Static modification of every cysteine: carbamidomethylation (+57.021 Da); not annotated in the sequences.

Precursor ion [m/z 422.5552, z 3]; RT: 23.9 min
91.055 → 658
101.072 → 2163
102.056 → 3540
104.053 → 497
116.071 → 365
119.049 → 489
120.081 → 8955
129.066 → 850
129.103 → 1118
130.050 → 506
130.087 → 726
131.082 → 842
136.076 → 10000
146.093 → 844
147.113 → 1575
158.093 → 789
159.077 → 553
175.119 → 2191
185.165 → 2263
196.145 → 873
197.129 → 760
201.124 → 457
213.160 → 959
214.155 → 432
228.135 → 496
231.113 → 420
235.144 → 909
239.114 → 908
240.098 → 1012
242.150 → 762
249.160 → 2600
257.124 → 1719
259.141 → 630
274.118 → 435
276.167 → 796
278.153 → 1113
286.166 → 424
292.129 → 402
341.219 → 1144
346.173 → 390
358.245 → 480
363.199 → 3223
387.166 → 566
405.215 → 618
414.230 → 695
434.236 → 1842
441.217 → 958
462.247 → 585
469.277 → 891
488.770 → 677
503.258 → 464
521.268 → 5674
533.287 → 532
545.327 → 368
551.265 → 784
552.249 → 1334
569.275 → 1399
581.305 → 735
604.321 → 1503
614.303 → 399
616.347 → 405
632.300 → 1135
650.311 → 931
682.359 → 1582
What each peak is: {"101.072": "imm Q", "102.056": "imm E", "120.081": "imm F", "158.093": "y1-17", "175.119": "y1", "185.165": "a2", "213.160": "b2", "259.141": "y2-17", "276.167": "y2", "341.219": "b3", "346.173": "y3-17", "363.199": "y3", "434.236": "y4", "469.277": "b4", "503.258": "y5-18", "521.268": "y5", "616.347": "b5", "632.300": "y6-18", "650.311": "y6"}
Peptide: LVQQFESASTR [99%]
Mods: none
Calculated monoisotopic mass: 1264.6412 Da
Precursor error: +2.1 ppm
Explained intensity: 46%
Cleavages seen: 9 of 10
Observed mass: 1264.644 Da

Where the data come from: Peptides were produced with trypsin as the protease. MS/MS fragmentation: HCD.